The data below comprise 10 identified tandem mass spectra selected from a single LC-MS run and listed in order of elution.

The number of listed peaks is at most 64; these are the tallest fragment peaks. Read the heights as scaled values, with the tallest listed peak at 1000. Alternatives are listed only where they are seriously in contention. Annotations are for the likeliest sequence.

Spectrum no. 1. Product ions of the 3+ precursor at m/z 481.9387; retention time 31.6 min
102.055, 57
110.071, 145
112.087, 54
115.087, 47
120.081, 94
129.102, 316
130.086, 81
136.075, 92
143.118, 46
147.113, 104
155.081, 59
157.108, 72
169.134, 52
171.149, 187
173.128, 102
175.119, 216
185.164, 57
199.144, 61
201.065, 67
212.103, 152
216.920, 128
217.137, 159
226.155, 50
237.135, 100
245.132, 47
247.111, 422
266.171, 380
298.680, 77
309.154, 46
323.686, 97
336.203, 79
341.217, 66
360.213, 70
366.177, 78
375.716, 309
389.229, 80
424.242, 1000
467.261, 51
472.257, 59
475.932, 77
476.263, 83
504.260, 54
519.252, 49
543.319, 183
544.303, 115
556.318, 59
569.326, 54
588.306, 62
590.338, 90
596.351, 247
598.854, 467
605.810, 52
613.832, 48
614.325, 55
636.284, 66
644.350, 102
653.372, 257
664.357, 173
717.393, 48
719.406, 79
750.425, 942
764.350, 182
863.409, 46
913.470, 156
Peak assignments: E immonium 102.055, R-NH3 immonium 112.087, y_1-H2O 157.108, a_2 173.128, y_1 175.119, y_4++ 266.171, y_5++ 323.686, p-H2O+++ 475.932, p-NH3+++ 476.263, b_5 556.318, y_10-NH3++ 613.832, y_11-NH3++ 664.357, b_8 913.470
First choice: VTRAQIEDSLRR
Confidence: 0.90
Chemical formula: C59H106N22O20
Monoisotopic mass: 1442.7954 Da
Error: -0.8 ppm
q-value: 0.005
Probable second peptide in the scan: GGPPGPPINR (2+, m/z 481.26): b_3 212.103, b_4 309.154, b_5 366.177, y_5 596.351, y_6 653.372, y_7 750.425

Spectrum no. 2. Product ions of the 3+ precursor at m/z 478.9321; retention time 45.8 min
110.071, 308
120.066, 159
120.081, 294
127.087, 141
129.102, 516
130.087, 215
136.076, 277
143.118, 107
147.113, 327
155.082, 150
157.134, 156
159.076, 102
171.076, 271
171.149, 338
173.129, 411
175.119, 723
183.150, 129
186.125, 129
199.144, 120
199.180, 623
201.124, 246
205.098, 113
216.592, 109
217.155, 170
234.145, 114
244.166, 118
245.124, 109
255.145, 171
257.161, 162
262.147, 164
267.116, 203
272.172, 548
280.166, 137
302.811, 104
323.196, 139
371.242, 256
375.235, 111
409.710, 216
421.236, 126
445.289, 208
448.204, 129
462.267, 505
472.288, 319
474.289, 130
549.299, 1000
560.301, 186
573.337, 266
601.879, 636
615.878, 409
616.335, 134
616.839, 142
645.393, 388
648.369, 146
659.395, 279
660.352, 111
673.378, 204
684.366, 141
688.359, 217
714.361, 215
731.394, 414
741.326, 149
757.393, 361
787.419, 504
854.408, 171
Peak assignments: F immonium 120.081, y_1 175.119, y_2-NH3 245.124, y_3 375.235, y_4 462.267, y_5 549.299, y_6 648.369, b_6 673.378, b_7 787.419
First choice: AQRFGLNVSSISR
Confidence: 0.99
Chemical formula: C61H103N21O19
Monoisotopic mass: 1433.7739 Da
Error: +0.4 ppm
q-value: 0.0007

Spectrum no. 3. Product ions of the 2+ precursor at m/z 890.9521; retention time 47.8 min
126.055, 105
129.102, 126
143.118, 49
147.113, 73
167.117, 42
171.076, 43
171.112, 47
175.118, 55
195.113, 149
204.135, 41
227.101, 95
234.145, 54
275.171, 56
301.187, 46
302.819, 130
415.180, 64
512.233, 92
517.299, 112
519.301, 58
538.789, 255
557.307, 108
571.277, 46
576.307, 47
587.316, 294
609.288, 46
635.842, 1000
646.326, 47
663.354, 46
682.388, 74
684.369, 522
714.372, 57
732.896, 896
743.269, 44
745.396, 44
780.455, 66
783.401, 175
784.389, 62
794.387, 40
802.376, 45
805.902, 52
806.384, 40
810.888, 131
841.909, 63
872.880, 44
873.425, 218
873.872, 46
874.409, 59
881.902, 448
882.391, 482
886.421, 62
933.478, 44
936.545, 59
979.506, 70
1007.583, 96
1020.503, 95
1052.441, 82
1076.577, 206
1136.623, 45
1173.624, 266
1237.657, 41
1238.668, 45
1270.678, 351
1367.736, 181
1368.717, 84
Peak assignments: y_1-H2O 129.102, a_2 143.118, y_1 147.113, b_2 171.112, y_2 234.145, b_4 415.180, y_7 780.455, y_15++ 805.902, y_9 936.545, y_10 1007.583, y_11 1136.623, y_12 1237.657, y_12 13C 1238.668
First choice: VAEDETEAGVKFTGLSK
Confidence: 0.90
Chemical formula: C77H125N19O29
Monoisotopic mass: 1779.8891 Da
Error: +0.3 ppm
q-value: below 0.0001

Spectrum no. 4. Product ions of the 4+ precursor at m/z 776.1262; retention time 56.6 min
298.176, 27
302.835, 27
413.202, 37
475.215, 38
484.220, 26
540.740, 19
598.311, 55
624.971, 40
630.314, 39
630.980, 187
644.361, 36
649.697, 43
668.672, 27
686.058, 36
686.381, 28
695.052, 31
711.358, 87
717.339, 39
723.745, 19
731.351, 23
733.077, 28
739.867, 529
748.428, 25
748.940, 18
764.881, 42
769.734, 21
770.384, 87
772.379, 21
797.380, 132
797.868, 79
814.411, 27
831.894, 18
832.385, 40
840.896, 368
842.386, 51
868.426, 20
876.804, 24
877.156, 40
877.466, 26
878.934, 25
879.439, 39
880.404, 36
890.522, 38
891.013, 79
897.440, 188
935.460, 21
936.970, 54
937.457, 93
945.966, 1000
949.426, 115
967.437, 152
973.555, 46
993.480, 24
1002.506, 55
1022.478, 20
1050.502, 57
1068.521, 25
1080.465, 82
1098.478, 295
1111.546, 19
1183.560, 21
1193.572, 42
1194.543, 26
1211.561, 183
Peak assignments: int. PLS 298.176, int. PLSD 413.202, b_9-H2O++ 475.215, b_9++ 484.220, b_10-H2O++ 540.740, y_10++ 598.311, b_6 630.314, y_17+++ 630.980, y_5 644.361, y_18+++ 668.672, b_13++ 711.358, b_7 717.339, y_13-NH3++ 731.351, y_13++ 739.867, y_14++ 797.380, b_16-H2O++ 831.894, b_16-NH3++ 832.385, b_16++ 840.896, b_8 880.404, y_16++ 897.440, y_17-H2O++ 936.970, y_17-NH3++ 937.457, y_17++ 945.966, b_9-H2O 949.426, b_9 967.437, y_18++ 1002.506, b_10-H2O 1080.465, b_10 1098.478, y_20++ 1111.546, a_11 1183.560, b_11-NH3 1194.543, b_11 1211.561
First choice: KDGESLSYSMLPLSDGPEGSHNRPQMIR
Confidence: 0.90
Chemical formula: C130H209N39O45S2
Monoisotopic mass: 3100.4706 Da
Error: +1.6 ppm
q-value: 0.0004

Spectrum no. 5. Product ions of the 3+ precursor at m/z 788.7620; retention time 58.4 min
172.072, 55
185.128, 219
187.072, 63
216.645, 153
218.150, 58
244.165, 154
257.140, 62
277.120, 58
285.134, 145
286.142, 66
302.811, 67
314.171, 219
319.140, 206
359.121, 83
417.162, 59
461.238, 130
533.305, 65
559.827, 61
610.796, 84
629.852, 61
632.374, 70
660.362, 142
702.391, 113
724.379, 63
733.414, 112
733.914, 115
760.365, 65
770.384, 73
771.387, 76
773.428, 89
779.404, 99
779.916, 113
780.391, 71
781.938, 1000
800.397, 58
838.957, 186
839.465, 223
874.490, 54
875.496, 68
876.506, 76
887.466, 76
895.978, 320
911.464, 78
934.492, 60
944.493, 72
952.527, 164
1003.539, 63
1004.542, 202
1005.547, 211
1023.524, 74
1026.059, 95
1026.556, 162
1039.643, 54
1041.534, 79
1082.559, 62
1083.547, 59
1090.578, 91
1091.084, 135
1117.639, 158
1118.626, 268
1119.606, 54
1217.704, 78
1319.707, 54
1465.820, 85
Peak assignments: b_2 185.128, y_2 244.165, b_3 314.171, b_4 461.238, y_13++ 733.414, y_13++ 13C 733.914, y_14-NH3++ 773.428, y_14++ 781.938, y_15++ 838.957, y_15++ 13C 839.465, y_16-NH3++ 887.466, y_16++ 895.978, y_17++ 952.527, y_18++ 1026.059, y_18++ 13C 1026.556, y_9 1039.643, y_19++ 1090.578, y_19++ 13C 1091.084, y_13 1465.820
First choice: AIEFLNNPPEEAPRKPGIFPK
Confidence: 0.90
Chemical formula: C110H170N28O30
Monoisotopic mass: 2363.2638 Da
Error: +0.2 ppm
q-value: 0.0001
Probable second peptide in the scan: GDGEVLEEIVTKER (2+, m/z 787.41): b_4 359.121, y_4 533.305, y_5 632.374, y_8 1003.539

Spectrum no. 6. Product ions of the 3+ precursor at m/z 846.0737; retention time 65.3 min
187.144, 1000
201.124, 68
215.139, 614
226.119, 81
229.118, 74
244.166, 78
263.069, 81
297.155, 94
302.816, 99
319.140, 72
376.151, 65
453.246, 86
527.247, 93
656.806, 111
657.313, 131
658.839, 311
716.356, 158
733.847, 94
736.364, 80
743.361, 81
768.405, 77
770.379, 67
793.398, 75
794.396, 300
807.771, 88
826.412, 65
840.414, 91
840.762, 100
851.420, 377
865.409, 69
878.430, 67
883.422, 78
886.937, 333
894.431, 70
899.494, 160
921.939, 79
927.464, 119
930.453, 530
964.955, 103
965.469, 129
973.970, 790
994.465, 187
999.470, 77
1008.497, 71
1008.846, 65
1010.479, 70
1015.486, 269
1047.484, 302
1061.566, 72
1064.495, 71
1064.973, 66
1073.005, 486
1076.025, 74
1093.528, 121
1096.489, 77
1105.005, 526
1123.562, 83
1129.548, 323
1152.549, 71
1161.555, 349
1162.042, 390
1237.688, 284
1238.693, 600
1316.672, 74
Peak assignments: a_2 187.144, int. ID-CO 201.124, b_2 215.139, int. ID 229.118, int. DM[Oxidation] 263.069, int. IDM[Oxidation] 376.151, y_11++ 658.839, y_12++ 716.356, y_6-NH3 736.364, y_14++ 794.396, y_15++ 851.420, y_16-NH3++ 878.430, y_16++ 886.937, y_17-NH3++ 921.939, y_17++ 930.453, y_18++ 973.970, y_19-CH4SO++ 1015.486, y_19++ 1047.484, y_20-CH4SO++ 1073.005, y_20-NH3++ 1096.489, y_20++ 1105.005, y_11 1316.672
First choice: TIIDM[Oxidation]SSANGVDYVIMGMPHRGR
Confidence: 0.90
Chemical formula: C106H174N32O34S3
Monoisotopic mass: 2535.2032 Da
Error: -1.6 ppm
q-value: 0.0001

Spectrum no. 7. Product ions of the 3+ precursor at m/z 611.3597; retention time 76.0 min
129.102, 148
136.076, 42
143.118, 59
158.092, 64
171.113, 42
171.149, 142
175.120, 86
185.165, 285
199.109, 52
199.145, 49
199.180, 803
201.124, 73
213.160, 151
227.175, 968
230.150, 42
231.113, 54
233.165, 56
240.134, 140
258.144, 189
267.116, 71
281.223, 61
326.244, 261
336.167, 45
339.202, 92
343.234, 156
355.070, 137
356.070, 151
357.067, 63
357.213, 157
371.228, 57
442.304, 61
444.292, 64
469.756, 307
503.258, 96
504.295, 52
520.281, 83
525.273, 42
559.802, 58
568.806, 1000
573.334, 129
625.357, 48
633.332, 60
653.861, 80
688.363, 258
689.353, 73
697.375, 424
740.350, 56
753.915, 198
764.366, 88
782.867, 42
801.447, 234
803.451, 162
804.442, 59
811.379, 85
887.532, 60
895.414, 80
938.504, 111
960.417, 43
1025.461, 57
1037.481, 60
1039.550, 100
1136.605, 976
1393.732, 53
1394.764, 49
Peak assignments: int. GI-CO 143.118, y_1-NH3 158.092, int. GI 171.113, int. VV-CO 171.149, y_1 175.120, int. LV-CO 185.165, int. PT 199.109, int. VV 199.145, a_2 199.180, int. IS 201.124, int. LV 213.160, b_2 227.175, int. ISG-H2O 240.134, int. ISG 258.144, b_3 326.244, int. PTH 336.167, int. VISG 357.213, int. ISGI 371.228, y_4 444.292, y_8++ 469.756, y_9++ 520.281, y_10-H2O++ 559.802, y_10++ 568.806, y_5 573.334, y_12++ 653.861, y_6 688.363, y_13++ 697.375, y_14++ 753.915, y_7 801.447, y_15++ 803.451, y_8 938.504, y_9 1039.550, y_10 1136.605, y_13 1393.732
First choice: LLVISGIPTHLDEAVVR
Confidence: 0.99
Chemical formula: C83H142N22O24
Monoisotopic mass: 1831.0567 Da
Error: +0.3 ppm
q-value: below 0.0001

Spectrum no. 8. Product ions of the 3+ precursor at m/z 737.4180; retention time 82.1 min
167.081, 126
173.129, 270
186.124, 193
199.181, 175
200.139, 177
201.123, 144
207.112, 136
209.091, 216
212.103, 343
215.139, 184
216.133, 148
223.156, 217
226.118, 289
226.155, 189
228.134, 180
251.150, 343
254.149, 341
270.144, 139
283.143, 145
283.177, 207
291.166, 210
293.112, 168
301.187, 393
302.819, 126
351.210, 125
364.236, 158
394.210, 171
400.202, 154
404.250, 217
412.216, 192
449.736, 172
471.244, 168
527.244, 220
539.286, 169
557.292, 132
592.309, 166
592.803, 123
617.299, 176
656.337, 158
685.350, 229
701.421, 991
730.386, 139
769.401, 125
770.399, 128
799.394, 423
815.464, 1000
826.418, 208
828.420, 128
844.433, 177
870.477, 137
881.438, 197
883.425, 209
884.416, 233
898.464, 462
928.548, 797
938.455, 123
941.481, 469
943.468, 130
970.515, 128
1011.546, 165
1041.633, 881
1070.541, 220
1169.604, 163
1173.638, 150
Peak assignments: y_2-H2O 216.133, b_3-H2O 254.149, int. PAT 270.144, y_3 291.166, y_7++ 351.210, y_4 404.250, int. INPS 412.216, int. PATSTV 557.292, y_7 701.421, y_8 815.464, y_9 928.548, y_10 1041.633, b_11 1070.541, b_12 1169.604
First choice: ASIPATSTVQNVLINPSLIGSK
Confidence: 0.90
Chemical formula: C97H168N26O32
Monoisotopic mass: 2209.2318 Da
Error: +0.2 ppm
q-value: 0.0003

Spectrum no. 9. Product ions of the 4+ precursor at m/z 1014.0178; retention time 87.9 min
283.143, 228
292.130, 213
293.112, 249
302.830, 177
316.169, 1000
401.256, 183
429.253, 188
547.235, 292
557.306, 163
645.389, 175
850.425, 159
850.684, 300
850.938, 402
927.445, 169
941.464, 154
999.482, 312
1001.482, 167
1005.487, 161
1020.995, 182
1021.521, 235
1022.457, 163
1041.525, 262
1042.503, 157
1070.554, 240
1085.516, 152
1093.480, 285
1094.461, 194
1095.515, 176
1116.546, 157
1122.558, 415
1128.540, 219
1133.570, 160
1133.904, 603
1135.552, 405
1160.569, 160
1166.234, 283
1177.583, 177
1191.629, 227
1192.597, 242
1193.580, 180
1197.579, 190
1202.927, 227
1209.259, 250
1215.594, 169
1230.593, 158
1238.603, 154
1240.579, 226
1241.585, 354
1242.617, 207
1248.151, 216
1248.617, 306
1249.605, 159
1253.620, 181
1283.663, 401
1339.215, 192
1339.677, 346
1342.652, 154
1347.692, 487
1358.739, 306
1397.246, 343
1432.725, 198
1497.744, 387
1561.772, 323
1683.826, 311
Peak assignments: b_3 316.169, a_4 401.256, b_4 429.253, b_5 557.306, y_17-NH3++ 1005.487, y_27+++ 1041.525, b_10-H2O 1042.503, y_18++ 1070.554, y_30+++ 1122.558, y_31+++ 1166.234, y_20++ 1191.629, y_21++ 1248.151, y_22++ 1283.663, b_13-NH3 1342.652, y_23++ 1347.692, y_24++ 1397.246, y_25++ 1432.725, y_27++ 1561.772
First choice: MALIQMGSVEEAVQALIELHNHDLGENHHLRVSFSK
Confidence: 0.90
Chemical formula: C176H282N52O54S2
Monoisotopic mass: 4052.0360 Da
Error: +1.5 ppm
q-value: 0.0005

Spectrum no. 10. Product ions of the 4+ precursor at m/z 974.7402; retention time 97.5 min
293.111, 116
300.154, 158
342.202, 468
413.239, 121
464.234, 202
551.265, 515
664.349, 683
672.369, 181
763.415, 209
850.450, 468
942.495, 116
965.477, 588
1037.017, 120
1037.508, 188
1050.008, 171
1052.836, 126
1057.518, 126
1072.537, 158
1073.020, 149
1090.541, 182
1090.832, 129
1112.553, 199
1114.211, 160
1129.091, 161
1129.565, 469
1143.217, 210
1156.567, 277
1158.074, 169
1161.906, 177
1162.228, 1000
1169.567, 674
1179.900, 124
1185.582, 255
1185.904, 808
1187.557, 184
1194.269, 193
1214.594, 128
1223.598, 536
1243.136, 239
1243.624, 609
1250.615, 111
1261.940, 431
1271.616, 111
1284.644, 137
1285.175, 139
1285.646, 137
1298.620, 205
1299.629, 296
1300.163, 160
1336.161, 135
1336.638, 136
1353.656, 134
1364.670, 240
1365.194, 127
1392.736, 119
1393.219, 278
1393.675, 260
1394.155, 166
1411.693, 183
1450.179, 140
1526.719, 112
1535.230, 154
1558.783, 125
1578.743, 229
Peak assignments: int. DLA 300.154, b_3 342.202, b_4 413.239, y_4 464.234, y_5 551.265, y_6 664.349, y_7 763.415, y_8 850.450, y_9 965.477, y_10 1112.553, y_33+++ 1161.906, y_11 1169.567, y_34+++ 1185.582, b_36+++ 1250.615, y_12 1298.620, y_12 13C 1299.629, y_13-H2O 1393.675, y_13 1411.693, y_14 1526.719
First choice: IDLAGSALSGILDKDLSDRSNDIDLEGFDSVISSTEK
Confidence: 0.90
Chemical formula: C165H271N43O65
Monoisotopic mass: 3894.9222 Da
Error: +2.4 ppm
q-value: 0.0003

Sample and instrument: organism=Mus musculus. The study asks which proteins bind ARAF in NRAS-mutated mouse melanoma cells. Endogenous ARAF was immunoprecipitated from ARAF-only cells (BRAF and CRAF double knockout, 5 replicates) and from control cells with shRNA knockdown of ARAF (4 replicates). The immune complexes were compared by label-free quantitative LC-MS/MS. Sample details: strain: NRAS-mutated mouse melanoma cells; material: cultured melanoma cells; medium: HAM F-12 with 10% fetal bovine serum; extract: anti-ARAF immunoprecipitation, on-bead tryptic digest. Enzymatic digestion was performed using trypsin. The peptide ions were fragmented by HCD; the mass spectrometer was Q Exactive HF-X.